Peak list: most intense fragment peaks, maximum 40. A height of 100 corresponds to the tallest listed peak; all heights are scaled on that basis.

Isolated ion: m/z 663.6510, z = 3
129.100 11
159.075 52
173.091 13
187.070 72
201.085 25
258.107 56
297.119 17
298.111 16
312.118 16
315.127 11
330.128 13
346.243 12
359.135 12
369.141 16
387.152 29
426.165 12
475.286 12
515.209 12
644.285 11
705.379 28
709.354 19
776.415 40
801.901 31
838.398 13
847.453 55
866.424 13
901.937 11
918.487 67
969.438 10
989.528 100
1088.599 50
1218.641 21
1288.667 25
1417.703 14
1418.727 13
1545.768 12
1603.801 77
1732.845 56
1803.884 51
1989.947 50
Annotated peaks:
y3	346.243
y4	475.286
y6	705.379
y7	776.415
y8	847.453
y9	918.487
y10	989.528
y11	1088.599
y13	1288.667
y14	1417.703
y14^2	709.354
y15	1545.768
y16^2	801.901
y17^2	866.424
y18^2	901.937
b2	187.070
b3	258.107
b4	387.152
y1-H2O	129.100
b4-H2O	369.141
b5-H2O	426.165
a2	159.075
int. AT	173.091
int. AE	201.085
int. EGQ-H2O	297.119
int. EAE-H2O	312.118
int. EGQ	315.127
int. EAE	330.128
Plausible peptides:
* DAAEGQEAEVAAAATEEAKK (firm)
Monoisotopic mass: 1987.9334 Da
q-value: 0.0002
Observed mass: 1987.931 Da
Residues whose order the peaks leave open: D1-A2, A8-E9, T15-E16, A18-K20

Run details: Recorded for this sample: organism: Hordeum vulgare; strain: Golden Promise; material: embryo; extract: phosphopeptide enrichment (HAMMOC, titania). The proteins underwent trypsin digestion. The instrument in this experiment was TripleTOF 5600.